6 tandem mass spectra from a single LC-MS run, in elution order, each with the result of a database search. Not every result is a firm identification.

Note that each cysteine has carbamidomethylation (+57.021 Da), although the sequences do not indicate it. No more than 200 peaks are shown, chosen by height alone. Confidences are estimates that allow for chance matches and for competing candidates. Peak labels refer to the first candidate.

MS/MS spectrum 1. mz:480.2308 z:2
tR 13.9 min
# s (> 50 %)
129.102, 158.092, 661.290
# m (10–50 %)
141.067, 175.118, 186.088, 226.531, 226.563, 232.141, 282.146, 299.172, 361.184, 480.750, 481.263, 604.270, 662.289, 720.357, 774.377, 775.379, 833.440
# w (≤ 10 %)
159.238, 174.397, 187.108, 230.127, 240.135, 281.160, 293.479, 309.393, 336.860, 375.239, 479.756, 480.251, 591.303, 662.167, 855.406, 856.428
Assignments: 158.092 is a2; 175.118 is y1; 186.088 is b2; 361.184 is y3; 604.270 is y6; 774.377 is y8; 775.379 is y8 M+1
Proposed sequence: ANAVADGADR, probability 50%
Measured neutral mass: 958.447 Da

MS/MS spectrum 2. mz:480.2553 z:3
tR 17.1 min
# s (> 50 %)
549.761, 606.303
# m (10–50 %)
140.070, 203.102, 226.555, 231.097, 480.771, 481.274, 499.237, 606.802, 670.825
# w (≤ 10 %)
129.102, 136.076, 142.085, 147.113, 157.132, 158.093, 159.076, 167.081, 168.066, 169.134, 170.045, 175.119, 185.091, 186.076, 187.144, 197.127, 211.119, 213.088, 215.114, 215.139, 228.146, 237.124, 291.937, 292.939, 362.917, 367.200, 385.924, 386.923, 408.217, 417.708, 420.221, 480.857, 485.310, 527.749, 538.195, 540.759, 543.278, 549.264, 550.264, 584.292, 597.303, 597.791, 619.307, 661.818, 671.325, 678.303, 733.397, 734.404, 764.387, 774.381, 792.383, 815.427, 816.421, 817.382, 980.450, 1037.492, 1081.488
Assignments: none
Proposed sequence: unknown
Measured neutral mass: 1437.744 Da

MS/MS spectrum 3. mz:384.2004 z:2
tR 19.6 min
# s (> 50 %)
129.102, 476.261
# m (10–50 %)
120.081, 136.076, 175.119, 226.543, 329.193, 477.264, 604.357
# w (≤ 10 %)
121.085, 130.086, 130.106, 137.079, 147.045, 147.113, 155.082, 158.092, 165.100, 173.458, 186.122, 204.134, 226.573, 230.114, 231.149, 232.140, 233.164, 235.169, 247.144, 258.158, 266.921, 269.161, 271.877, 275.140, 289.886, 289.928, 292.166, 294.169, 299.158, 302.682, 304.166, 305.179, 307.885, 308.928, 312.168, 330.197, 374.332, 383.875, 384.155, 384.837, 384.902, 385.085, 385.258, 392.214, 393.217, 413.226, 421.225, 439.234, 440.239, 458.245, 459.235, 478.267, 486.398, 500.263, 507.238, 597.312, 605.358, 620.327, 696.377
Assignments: 120.081 is F immonium; 121.085 is F immonium M+1; 129.102 is y1-H2O; 130.086 is y1-NH3; 130.106 is y1-H2O M+1; 147.113 is y1; 186.122 is y2-H2O; 204.134 is y2; 233.164 is a2; 305.179 is y3; 392.214 is y4; 393.217 is y4 M+1; 507.238 is y5; 620.327 is y6
Proposed sequence: FLDSTGK, probability 90%
Precursor mass error: +0.2 ppm
Measured neutral mass: 766.386 Da

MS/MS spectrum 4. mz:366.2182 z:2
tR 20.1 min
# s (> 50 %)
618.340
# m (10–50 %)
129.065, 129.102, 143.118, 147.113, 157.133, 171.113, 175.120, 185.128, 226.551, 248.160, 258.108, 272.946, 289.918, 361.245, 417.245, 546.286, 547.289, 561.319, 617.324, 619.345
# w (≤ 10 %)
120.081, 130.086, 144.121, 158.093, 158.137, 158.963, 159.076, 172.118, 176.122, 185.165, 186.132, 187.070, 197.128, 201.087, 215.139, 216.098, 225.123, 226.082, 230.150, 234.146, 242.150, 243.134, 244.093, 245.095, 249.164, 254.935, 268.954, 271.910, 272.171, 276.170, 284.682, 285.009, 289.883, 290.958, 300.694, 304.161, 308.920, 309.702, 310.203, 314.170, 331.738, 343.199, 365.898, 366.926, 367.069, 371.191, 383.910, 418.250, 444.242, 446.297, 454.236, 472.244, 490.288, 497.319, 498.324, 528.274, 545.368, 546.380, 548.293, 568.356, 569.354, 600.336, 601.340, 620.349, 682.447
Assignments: 129.102 is y1-H2O; 130.086 is y1-NH3; 143.118 is a2; 144.121 is a2 M+1; 147.113 is y1; 171.113 is b2; 172.118 is b2 M+1; 230.150 is y2-H2O; 242.150 is b3; 248.160 is y2; 249.164 is y2 M+1; 258.108 is int(GAE); 314.170 is int(AEL); 343.199 is a4; 361.245 is y3; 371.191 is b4; 490.288 is y4; 561.319 is y5; 600.336 is y6-H2O; 601.340 is y6-H2O M+1; 618.340 is y6; 619.345 is y6 M+1; 620.349 is y6 M+2
Proposed sequence: LGAELTK, probability 70% or LGAEITK, probability 25%
Measured neutral mass: 730.422 Da

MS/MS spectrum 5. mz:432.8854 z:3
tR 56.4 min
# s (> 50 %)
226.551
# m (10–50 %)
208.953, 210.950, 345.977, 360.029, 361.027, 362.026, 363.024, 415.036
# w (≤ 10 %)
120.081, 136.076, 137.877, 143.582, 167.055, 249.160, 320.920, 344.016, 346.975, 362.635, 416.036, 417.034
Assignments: none
Proposed sequence: no reliable match
Measured neutral mass: 1295.634 Da

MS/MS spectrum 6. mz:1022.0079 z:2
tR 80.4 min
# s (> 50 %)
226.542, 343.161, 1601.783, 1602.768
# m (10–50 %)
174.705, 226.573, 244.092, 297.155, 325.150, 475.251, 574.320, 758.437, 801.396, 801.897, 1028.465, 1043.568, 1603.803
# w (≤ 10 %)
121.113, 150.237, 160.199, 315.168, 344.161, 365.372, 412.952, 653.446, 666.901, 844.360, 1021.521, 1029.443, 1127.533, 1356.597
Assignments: none
Proposed sequence: no peptide assigned
Measured neutral mass: 2042.001 Da

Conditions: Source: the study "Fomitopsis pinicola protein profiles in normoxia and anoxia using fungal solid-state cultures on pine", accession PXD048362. The material is from Fomitopsis pinicola. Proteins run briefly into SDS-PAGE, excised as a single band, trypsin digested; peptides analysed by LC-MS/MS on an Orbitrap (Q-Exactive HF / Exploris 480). For digestion, trypsin was used. The instrument used was Orbitrap Exploris 480.